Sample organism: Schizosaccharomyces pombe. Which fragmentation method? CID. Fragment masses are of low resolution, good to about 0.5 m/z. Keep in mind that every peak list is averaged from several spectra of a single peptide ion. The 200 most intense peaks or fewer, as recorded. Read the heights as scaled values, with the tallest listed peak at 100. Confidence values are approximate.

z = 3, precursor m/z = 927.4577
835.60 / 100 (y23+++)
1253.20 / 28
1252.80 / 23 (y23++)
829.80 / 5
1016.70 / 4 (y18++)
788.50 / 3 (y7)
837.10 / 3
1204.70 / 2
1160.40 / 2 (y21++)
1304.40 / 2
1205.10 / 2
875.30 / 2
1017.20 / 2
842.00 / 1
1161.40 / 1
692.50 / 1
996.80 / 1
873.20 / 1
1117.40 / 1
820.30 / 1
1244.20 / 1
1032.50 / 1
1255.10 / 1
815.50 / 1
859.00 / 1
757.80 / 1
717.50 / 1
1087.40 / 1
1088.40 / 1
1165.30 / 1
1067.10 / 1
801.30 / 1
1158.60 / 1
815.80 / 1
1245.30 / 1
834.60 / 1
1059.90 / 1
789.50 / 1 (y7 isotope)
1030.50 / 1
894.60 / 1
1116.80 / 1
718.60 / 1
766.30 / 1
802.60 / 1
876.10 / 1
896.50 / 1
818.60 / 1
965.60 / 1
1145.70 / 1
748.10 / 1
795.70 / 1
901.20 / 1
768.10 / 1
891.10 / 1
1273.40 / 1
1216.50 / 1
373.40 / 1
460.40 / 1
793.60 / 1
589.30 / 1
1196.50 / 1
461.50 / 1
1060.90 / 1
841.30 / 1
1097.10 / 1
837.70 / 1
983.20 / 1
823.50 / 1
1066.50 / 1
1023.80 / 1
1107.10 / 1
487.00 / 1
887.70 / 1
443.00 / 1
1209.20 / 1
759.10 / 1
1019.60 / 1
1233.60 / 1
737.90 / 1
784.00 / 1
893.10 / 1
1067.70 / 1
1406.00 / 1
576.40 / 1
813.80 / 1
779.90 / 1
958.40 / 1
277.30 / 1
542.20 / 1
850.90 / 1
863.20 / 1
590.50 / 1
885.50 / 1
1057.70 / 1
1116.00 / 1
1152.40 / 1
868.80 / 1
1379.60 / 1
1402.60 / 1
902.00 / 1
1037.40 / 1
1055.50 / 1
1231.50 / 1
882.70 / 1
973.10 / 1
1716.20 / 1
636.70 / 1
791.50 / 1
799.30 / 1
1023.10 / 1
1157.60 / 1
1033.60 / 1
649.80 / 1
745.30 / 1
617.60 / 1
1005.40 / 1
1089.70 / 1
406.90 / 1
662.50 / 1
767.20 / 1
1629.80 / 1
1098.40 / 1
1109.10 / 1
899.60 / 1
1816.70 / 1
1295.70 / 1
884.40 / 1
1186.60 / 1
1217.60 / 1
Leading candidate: YIPSSNSSSIDDIQKDEIAQESVVR (confidence 0.90)
Mods: none
Calculated mass: 2779.3512 Da
Bonds covered: 4 of 24
Species: Schizosaccharomyces pombe